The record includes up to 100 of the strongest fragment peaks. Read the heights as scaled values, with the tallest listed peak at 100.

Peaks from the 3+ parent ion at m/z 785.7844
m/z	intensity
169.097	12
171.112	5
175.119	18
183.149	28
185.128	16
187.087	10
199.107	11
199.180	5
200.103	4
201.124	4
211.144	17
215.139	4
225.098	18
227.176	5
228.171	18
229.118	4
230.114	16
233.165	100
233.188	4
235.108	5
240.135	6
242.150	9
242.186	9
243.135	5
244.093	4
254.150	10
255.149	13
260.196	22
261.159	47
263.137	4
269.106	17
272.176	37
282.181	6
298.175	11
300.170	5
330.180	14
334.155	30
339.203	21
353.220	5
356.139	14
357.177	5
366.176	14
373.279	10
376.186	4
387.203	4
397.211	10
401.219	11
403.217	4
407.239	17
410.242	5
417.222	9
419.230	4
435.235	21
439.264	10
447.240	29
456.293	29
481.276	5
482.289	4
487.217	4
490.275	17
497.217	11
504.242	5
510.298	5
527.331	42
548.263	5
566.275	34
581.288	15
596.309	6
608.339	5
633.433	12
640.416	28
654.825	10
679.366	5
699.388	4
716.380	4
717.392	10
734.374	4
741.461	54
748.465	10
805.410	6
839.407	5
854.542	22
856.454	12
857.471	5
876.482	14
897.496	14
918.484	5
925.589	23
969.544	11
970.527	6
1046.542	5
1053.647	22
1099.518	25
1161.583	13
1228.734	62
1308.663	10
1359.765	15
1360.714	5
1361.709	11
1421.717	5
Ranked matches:
1. ALSFLGFSAPTPIQALTLAPAIR: 90%
Mods: none
Chemical formula: C111H179N27O29
Error: -2.0 ppm
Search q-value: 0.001
Precursor neutral mass: 2354.331 Da
Peak labels:
ion	m/z
y7	741.46
y5	527.33
y4	456.29
y6	640.42
y9	925.59
y10	1053.65
y8	854.54
int(PIQ)	339.20
y1	175.12
b2	185.13
b4-H2O	401.22
y4-NH3	439.26
b3-H2O	254.15
int(LAP)	282.18
int(APA)	240.14
int(PIQA)	410.24
int(LAPA)	353.22
y5-NH3	510.30
int(PTPIQA)	608.34
int(SAPT)	357.18
b4	419.23

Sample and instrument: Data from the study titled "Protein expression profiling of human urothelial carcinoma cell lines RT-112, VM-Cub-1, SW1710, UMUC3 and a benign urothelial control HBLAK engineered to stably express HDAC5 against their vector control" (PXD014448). This one is from Homo sapiens. Sample details: strain: RT-112; material: cultured cells; genotype: empty vector control; health: urothelial carcinoma; medium: DMEM GlutaMAX with 10% fetal calf serum. Protease for the digest: trypsin. Note that the data were acquired on Q Exactive with HCD fragmentation.